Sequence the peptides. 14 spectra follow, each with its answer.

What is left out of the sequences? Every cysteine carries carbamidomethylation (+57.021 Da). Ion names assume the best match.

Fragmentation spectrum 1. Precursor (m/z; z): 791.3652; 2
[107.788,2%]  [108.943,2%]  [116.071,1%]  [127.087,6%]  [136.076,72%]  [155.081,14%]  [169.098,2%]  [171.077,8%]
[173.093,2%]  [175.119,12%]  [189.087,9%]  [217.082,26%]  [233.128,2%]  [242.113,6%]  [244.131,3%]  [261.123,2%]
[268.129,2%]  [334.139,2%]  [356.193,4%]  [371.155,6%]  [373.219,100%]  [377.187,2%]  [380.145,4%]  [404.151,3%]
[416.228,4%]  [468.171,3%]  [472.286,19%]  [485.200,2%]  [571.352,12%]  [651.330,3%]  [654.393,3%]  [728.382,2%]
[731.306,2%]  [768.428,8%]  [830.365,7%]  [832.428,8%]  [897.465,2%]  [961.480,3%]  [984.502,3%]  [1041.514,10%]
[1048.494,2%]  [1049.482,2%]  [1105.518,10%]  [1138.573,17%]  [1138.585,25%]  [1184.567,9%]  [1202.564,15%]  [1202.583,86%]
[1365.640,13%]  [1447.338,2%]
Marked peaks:
y1	175.119
y3	373.219
y4	472.286
y5	571.352
y7	832.428
y8	961.480
y9	1048.494
y10	1105.518
y11	1202.583
y12	1365.640
b2	217.082
b3	380.145
y3-NH3	356.193
y6-CH4SO	654.393
y9-CH4SO	984.502
y11-CH4SO	1138.585
y11-H2O	1184.567
a2	189.087
PG-CO internal	127.087
PG internal	155.081
YP-CO internal	233.128
PGS internal	242.113
YP internal	261.123
PGSE internal	371.155
PGSEN internal	485.200
immonium Y	136.076
Candidates, best first:
1. TDYPGSENM[Oxidation]VVPTR 0.99
Calculated mass: 1580.7141 Da
Residues the ladder does not order: T1-D2, N8-M9, P12-T13

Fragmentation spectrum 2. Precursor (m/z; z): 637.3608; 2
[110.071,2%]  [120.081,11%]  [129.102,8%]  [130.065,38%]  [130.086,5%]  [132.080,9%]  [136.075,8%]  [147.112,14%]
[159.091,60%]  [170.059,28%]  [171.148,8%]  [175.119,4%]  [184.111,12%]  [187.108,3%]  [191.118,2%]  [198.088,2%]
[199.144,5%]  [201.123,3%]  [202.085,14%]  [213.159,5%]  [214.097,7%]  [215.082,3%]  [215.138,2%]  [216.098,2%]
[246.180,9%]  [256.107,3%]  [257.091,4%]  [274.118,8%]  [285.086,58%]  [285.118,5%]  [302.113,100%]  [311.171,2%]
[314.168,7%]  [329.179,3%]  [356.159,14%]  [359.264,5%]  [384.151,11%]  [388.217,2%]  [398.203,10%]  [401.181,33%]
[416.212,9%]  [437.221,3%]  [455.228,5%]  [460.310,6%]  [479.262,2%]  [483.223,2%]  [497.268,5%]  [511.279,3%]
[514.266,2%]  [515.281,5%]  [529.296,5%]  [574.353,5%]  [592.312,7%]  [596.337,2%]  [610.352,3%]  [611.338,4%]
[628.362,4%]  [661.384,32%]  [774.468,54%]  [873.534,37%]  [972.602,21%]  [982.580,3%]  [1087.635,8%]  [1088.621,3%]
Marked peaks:
y1	147.112
y2	246.180
y3	359.264
y4	460.310
y5	574.353
y6	661.384
y7	774.468
y8	873.534
y9	972.602
y10	1087.635
b2	302.113
b3	401.181
y1-H2O	129.102
y1-NH3	130.086
a2	274.118
VV-CO internal	171.148
NT-H2O internal	198.088
VV internal	199.144
LS internal	201.123
VL internal	213.159
TL internal	215.138
NT internal	216.098
NTL-H2O internal	311.171
DVV internal	314.168
NTL internal	329.179
LSNT internal	416.212
immonium W	159.091
Candidates, best first:
1. WDVVLSNTLVK 0.99
Calculated mass: 1272.7078 Da
Residues the ladder does not order: none

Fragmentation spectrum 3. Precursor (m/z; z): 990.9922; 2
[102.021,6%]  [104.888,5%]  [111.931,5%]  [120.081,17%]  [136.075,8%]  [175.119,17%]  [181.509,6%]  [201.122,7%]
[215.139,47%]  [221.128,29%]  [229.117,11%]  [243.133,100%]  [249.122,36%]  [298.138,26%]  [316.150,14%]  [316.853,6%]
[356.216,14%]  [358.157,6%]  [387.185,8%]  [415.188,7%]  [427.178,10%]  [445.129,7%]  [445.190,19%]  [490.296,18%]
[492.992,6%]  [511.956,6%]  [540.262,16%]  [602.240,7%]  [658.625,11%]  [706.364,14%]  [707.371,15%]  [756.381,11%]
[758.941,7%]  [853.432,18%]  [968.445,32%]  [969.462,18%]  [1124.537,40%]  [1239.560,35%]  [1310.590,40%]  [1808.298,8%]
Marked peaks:
y1	175.119
y4	490.296
y6	706.364
y7	853.432
y8	968.445
y10	1124.537
y11	1239.560
y12	1310.590
b2	243.133
b3	356.216
b5-H2O	540.262
a2	215.139
SL internal	201.122
ID internal	229.117
IDS-H2O internal	298.138
IDS internal	316.150
EID internal	358.157
DSLA internal	387.185
EIDS internal	445.190
immonium F	120.081
Candidates, best first:
1. IEIDSLADGVDFSETLTR 0.90
Calculated mass: 1979.9688 Da
Residues the ladder does not order: I1-E2, D4-L6, G9-V10, S13-E14, T15-T17

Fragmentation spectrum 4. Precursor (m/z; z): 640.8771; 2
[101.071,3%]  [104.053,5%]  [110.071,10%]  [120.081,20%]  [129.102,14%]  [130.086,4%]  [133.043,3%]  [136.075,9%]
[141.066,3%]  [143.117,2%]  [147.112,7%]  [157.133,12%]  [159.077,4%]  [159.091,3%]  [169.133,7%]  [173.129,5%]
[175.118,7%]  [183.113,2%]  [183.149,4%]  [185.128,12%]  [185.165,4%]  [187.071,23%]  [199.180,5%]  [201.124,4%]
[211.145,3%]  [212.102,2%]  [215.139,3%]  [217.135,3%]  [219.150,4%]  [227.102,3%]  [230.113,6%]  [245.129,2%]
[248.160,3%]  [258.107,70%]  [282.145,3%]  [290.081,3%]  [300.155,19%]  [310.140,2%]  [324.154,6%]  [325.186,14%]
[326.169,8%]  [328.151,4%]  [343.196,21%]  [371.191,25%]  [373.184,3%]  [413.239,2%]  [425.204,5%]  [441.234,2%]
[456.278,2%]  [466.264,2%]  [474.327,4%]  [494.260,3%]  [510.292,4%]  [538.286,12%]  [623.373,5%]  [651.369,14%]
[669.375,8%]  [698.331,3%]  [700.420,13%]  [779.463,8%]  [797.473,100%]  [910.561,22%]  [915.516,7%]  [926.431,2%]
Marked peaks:
y1	147.112
y4	474.327
y6	700.420
y7	797.473
y8	910.561
b2	187.071
b3	258.107
b4	371.191
y1-H2O	129.102
y1-NH3	130.086
y7-H2O	779.463
b5-H2O	466.264
a2	159.077
a3	230.113
a4	343.196
AI-CO internal	157.133
LP-CO internal	183.149
AI internal	185.128
LP internal	211.145
TL internal	215.139
PE internal	227.102
DAI internal	300.155
PET-H2O internal	310.140
PPE internal	324.154
PET internal	328.151
DAIL internal	413.239
PPET internal	425.204
PETL internal	441.234
PPETL internal	538.286
PPETLL internal	651.369
Candidates, best first:
1. ADAILPPETLLK 0.99
Calculated mass: 1279.7388 Da
Residues the ladder does not order: A1-D2, P7-E8, T9-L11

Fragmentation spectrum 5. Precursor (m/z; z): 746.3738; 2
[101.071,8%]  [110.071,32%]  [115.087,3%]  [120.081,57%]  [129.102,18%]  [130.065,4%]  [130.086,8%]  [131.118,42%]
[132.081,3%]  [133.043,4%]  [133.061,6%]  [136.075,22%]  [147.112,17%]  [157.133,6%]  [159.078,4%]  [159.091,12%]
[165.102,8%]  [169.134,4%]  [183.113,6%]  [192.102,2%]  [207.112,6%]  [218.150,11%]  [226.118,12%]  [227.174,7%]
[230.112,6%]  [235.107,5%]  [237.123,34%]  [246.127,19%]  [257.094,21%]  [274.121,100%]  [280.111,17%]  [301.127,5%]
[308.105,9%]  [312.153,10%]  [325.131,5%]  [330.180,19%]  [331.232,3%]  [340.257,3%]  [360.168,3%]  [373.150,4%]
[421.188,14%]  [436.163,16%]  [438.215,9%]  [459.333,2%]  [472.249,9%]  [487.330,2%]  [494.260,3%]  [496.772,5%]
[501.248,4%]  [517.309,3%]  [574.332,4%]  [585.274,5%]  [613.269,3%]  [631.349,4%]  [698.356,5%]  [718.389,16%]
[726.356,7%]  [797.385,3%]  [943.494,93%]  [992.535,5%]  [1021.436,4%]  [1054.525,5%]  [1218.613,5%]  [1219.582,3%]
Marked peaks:
y1	147.112
y2	218.150
y3	331.232
y4	517.309
y5	574.332
y6	631.349
y7	718.389
y9	943.494
y9(2+)	472.249
y11	1218.613
b2	274.121
b3	421.188
y1-H2O	129.102
y1-NH3	130.086
y10-NH3	1054.525
a2	246.127
QP internal	226.118
CF-CO internal	280.111
GGW internal	301.127
CF internal	308.105
CFQ internal	436.163
PQSGGW internal	613.269
immonium Q	101.071
immonium F	120.081
immonium C(cam)	133.043
immonium W	159.091
Candidates, best first:
1. ICFQPQSGGWLAK 0.99
Calculated mass: 1490.7340 Da
Residues the ladder does not order: I1-C2, P5-Q6

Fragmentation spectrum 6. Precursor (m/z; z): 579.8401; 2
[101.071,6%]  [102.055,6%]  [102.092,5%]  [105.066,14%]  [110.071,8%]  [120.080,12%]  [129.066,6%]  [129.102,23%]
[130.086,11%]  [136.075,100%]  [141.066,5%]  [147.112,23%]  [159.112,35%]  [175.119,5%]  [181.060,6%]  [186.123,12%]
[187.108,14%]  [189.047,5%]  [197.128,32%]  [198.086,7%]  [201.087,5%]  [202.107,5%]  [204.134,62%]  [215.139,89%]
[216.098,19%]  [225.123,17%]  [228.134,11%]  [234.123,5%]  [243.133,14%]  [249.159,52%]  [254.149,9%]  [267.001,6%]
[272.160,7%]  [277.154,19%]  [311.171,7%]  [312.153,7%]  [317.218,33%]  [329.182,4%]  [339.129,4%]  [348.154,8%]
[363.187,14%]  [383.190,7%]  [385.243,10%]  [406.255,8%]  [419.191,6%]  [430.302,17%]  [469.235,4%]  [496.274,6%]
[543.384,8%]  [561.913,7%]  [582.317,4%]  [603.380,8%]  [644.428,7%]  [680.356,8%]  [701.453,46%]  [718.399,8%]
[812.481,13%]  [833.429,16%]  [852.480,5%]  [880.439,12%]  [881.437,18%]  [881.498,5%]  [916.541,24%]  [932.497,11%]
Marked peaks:
y1	147.112
y2	204.134
y3	317.218
y4	430.302
y5	543.384
y6	644.428
y7	701.453
y9	916.541
b2	243.133
y1-H2O	129.102
y1-NH3	130.086
y2-H2O	186.123
y2-NH3	187.108
y8-NH3	812.481
y8-H2O(2+)	406.255
b2-H2O	225.123
b3-H2O	312.153
a1	102.055
a2	215.139
SQ-H2O internal	198.086
SQ internal	216.098
GTL-H2O internal	254.149
GTL internal	272.160
LSQ-H2O internal	311.171
LSQ internal	329.182
GTLL internal	385.243
immonium Q	101.071
Candidates, best first:
1. ELSQGTLLIGK 0.99
Calculated mass: 1157.6656 Da
Residues the ladder does not order: E1-L2, S3-Q4

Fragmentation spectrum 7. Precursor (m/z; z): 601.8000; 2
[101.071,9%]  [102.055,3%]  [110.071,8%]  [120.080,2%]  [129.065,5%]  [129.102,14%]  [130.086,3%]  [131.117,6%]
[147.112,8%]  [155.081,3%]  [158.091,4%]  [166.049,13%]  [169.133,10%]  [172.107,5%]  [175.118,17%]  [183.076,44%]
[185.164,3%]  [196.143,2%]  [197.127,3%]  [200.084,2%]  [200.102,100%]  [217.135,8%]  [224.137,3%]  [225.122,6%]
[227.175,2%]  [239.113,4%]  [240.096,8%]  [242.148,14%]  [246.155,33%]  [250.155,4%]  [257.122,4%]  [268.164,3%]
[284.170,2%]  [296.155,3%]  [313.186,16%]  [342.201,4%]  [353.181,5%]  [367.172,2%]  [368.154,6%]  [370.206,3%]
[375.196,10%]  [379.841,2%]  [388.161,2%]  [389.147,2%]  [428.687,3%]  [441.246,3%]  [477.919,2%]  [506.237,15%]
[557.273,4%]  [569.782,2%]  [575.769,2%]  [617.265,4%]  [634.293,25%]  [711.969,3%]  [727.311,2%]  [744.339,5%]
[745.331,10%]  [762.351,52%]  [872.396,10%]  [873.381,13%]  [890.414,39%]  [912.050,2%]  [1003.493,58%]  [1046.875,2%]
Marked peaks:
y1	175.118
y2	246.155
y3	375.196
y4	506.237
y5	634.293
y6	762.351
y7	890.414
y8	1003.493
b2	200.102
b3	313.186
b4	441.246
y1-NH3	158.091
y5-NH3	617.265
y6-H2O	744.339
y6-NH3	745.331
y7-H2O	872.396
y7-NH3	873.381
y9-H2O(2+)	557.273
b2-NH3	183.076
b3-NH3	296.155
a2	172.107
QL internal	242.148
QQ internal	257.122
QLQ internal	370.206
QQM internal	388.161
QME internal	389.147
immonium Q	101.071
immonium E	102.055
Candidates, best first:
1. AQLQQQMEAR 0.99
Calculated mass: 1201.5874 Da
Residues the ladder does not order: A1-Q2

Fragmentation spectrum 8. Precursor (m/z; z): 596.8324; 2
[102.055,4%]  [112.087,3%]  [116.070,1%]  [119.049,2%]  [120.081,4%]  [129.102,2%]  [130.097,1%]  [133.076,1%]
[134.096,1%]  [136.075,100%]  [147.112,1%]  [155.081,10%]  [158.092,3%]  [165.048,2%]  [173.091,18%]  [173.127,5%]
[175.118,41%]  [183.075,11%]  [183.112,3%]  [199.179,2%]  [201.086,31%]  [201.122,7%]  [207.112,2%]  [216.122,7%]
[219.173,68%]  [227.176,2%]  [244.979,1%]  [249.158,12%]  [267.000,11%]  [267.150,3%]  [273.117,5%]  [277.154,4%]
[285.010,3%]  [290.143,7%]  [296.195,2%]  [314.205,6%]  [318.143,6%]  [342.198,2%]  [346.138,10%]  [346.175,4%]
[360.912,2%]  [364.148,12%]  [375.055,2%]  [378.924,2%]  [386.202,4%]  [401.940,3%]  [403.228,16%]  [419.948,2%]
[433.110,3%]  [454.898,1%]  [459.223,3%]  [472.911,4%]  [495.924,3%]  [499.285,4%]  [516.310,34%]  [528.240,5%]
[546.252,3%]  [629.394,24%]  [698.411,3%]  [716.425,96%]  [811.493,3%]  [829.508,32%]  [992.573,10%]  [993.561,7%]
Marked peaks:
y1	175.118
y2	290.143
y3	403.228
y4	516.310
y5	629.394
y6	716.425
y7	829.508
y8	992.573
b2	201.086
b3	364.148
y1-NH3	158.092
y2-NH3	273.117
y3-NH3	386.202
y4-NH3	499.285
y6-H2O	698.411
y7-H2O	811.493
b2-H2O	183.075
b3-H2O	346.138
b4-H2O	459.223
b5-H2O	546.252
a1	102.055
a2	173.091
LS-CO internal	173.127
LS-H2O internal	183.112
IL-CO internal	199.179
LS internal	201.122
IL internal	227.176
YL-CO internal	249.158
YL internal	277.154
LSI-H2O internal	296.195
LSI internal	314.205
LLD internal	342.198
immonium R-NH3	112.087
immonium Y	136.075
Candidates, best first:
1. EAYLSILLDR 0.99
Calculated mass: 1191.6499 Da
Residues the ladder does not order: E1-A2

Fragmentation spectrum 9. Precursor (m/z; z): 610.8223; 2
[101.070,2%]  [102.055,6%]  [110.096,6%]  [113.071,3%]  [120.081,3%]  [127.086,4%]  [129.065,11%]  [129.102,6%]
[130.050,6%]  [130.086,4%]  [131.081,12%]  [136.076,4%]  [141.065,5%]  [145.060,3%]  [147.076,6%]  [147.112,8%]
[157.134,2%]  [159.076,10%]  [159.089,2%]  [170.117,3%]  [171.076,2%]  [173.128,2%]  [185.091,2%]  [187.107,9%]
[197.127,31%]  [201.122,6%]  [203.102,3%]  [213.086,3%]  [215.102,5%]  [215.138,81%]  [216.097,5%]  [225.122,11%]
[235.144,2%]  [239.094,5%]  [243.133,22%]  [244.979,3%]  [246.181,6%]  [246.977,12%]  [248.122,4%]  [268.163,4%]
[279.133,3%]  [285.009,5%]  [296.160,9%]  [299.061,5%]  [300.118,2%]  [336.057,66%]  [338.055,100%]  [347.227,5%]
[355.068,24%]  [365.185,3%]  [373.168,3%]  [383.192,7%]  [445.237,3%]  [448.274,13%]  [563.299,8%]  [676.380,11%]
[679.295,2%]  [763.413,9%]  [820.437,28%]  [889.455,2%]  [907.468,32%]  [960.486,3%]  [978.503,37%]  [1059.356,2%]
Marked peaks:
y1	147.112
y2	246.181
y3	347.227
y4	448.274
y5	563.299
y6	676.380
y7	763.413
y8	820.437
y9	907.468
y10	978.503
b2	243.133
y1-H2O	129.102
y1-NH3	130.086
y9-H2O	889.455
y9-H2O(2+)	445.237
y10-H2O	960.486
b2-H2O	225.122
b3-H2O	296.160
b4-H2O	383.192
a1	102.055
a2	215.138
AS-CO internal	131.081
AS-H2O internal	141.065
SG internal	145.060
AS internal	159.076
SL-CO internal	173.128
TT-H2O internal	185.091
SL internal	201.122
TT internal	203.102
ASG internal	216.097
GSLD internal	373.168
Candidates, best first:
1. EIASGSLDTTVK 0.99
Calculated mass: 1219.6296 Da
Residues the ladder does not order: E1-I2

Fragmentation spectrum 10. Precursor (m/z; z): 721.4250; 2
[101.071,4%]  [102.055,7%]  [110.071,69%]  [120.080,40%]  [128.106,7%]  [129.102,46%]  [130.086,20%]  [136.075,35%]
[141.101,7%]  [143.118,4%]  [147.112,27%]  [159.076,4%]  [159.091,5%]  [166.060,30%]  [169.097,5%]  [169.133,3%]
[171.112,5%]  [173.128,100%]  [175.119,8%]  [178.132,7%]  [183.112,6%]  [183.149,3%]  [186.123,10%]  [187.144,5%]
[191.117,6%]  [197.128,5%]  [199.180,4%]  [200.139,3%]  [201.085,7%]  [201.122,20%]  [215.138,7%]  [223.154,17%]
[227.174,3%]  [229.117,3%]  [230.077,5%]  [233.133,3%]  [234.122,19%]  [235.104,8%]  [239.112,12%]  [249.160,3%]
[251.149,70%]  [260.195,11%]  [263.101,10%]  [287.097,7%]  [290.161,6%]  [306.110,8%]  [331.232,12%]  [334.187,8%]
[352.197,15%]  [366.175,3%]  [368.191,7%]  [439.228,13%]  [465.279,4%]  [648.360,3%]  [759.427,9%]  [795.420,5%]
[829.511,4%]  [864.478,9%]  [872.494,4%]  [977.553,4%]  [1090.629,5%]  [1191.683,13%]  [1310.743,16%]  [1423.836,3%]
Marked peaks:
y1	147.112
y2	260.195
y3	331.232
y8	864.478
y9	977.553
y11	1191.683
b2	251.149
b3	352.197
b4	465.279
y1-H2O	129.102
y1-NH3	130.086
y12-H2O	1310.743
b3-H2O	334.187
a2	223.154
LG-CO internal	143.118
LG internal	171.112
TL-CO internal	187.144
TL-H2O internal	197.128
LL-CO internal	199.180
TL internal	215.138
LL internal	227.174
DF-CO internal	235.104
HT internal	239.112
DF internal	263.101
immonium H	110.071
immonium F	120.080
Candidates, best first:
1. IHTLLGDFTLALK 0.99
Calculated mass: 1440.8341 Da
Residues the ladder does not order: I1-H2, G6-L10

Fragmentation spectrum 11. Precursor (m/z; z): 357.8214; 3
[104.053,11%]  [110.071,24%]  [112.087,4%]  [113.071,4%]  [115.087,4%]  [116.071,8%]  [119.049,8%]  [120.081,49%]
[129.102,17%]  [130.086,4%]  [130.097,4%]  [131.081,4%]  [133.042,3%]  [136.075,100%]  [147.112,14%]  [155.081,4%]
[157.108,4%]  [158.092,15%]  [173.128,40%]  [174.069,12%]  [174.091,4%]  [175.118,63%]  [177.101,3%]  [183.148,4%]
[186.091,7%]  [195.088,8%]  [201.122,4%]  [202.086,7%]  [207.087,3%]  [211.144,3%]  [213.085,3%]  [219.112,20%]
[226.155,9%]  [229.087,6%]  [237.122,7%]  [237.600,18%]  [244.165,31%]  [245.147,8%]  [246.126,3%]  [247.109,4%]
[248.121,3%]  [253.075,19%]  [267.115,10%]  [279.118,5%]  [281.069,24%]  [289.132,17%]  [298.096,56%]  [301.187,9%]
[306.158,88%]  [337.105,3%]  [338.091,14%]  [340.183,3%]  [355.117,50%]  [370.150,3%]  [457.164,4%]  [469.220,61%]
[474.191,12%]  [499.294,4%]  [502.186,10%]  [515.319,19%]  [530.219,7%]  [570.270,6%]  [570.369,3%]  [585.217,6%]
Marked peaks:
y1	175.118
y2	306.158
y3	469.220
y4	570.270
b2	298.096
b3	355.117
b4	502.186
y1-H2O	157.108
y1-NH3	158.092
y2-NH3	289.132
b3-H2O	337.105
b5-H2O	585.217
a1	133.042
a4	474.191
HG internal	195.088
immonium M	104.053
immonium H	110.071
immonium R-NH3	112.087
immonium F	120.081
immonium Y	136.075
Candidates, best first:
1. CHGFTYMR 0.99
Calculated mass: 1070.4426 Da
Residues the ladder does not order: C1-H2

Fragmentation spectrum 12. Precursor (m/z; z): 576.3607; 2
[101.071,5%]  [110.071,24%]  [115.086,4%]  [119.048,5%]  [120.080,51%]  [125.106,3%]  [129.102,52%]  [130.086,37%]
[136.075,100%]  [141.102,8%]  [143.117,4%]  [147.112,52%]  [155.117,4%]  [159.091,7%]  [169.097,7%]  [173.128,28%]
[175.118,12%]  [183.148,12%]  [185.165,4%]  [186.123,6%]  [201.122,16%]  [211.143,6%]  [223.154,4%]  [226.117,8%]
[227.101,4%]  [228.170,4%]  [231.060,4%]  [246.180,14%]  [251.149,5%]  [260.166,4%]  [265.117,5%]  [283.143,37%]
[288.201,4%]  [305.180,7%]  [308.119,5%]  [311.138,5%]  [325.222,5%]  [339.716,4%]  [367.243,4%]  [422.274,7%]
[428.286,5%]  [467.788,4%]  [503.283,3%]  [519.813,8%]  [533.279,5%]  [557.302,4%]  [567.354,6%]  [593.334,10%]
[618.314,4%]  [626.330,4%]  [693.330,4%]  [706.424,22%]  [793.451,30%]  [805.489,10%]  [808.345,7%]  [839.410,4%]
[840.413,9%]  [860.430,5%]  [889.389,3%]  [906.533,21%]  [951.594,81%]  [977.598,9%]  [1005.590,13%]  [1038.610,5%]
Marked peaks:
y1	147.112
y2	246.180
y8	951.594
y9	1038.610
y9(2+)	519.813
b2	201.122
b5	567.354
b7	793.451
b8	906.533
b9	1005.590
y1-H2O	129.102
y1-NH3	130.086
y2-H2O	228.170
y8-NH3(2+)	467.788
a2	173.128
PLR internal	367.243
PLRPE internal	593.334
PLRPEI internal	706.424
Candidates, best first:
1. LSPLRPEIVK 0.99
Calculated mass: 1150.7074 Da
Residues the ladder does not order: P3-R5, P6-E7

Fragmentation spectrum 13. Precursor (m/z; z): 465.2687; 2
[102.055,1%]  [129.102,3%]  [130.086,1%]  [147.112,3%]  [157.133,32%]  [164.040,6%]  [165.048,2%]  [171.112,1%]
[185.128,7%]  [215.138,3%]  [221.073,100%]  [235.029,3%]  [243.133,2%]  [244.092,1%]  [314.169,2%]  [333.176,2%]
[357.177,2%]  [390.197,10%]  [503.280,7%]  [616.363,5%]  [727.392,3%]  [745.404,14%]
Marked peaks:
y1	147.112
y3	333.176
y4	390.197
y5	503.280
y6	616.363
y7	745.404
b2	185.128
b3	314.169
y1-H2O	129.102
y1-NH3	130.086
y7-H2O	727.392
a2	157.133
LG internal	171.112
IE-CO internal	215.138
IE internal	243.133
GGE internal	244.092
LGGE internal	357.177
immonium E	102.055
Candidates, best first:
1. AIELLGGEK 0.99
Calculated mass: 928.5229 Da
Residues the ladder does not order: A1-I2, G7-E8

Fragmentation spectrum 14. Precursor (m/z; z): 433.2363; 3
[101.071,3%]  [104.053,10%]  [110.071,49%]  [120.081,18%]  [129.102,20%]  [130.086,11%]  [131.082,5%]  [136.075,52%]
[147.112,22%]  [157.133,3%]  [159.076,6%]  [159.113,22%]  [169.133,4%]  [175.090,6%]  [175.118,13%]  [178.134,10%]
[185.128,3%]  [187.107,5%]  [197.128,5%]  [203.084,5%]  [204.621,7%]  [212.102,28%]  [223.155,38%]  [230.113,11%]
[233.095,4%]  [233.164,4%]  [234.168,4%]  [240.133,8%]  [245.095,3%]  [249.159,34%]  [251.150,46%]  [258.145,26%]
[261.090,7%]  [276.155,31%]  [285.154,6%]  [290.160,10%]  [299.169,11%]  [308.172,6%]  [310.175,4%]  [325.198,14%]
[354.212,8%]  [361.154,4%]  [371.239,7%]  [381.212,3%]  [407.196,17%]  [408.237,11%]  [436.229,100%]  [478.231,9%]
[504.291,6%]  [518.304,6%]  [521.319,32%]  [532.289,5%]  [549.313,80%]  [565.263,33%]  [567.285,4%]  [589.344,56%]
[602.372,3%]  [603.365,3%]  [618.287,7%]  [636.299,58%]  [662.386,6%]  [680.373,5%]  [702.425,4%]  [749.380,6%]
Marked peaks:
y1	147.112
y2	276.155
y3	407.196
y4	478.231
y5	565.263
y6	636.299
y7	749.380
b2	251.150
b3	308.172
b4	436.229
b5	549.313
y1-H2O	129.102
y1-NH3	130.086
y2-H2O	258.145
y6-H2O	618.287
b3-H2O	290.160
b5-NH3	532.289
b11-H2O(2+)	567.285
a2	223.155
a4	408.237
a5	521.319
AS-CO internal	131.082
LA-CO internal	157.133
AS internal	159.076
AM-CO internal	175.090
LA internal	185.128
AM internal	203.084
ASA-H2O internal	212.102
ASA internal	230.113
ME-CO internal	233.095
ME internal	261.090
IGQ internal	299.169
ASAM internal	361.154
immonium Q	101.071
immonium M	104.053
immonium H	110.071
Candidates, best first:
1. HIGQLLASAMEK 0.99
Calculated mass: 1296.6860 Da
Residues the ladder does not order: H1-I2

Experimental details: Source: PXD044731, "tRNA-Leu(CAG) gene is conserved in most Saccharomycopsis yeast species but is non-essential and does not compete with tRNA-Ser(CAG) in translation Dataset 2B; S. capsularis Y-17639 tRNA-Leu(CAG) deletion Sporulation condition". The sample was prepared from Saccharomycopsis capsularis. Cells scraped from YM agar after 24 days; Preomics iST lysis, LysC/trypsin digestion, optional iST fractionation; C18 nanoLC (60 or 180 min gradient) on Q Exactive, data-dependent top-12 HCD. The protease used was trypsin. Data were collected on Q Exactive. Fragment m/z values are singly charged equivalents where a charge could be assigned, and as recorded otherwise.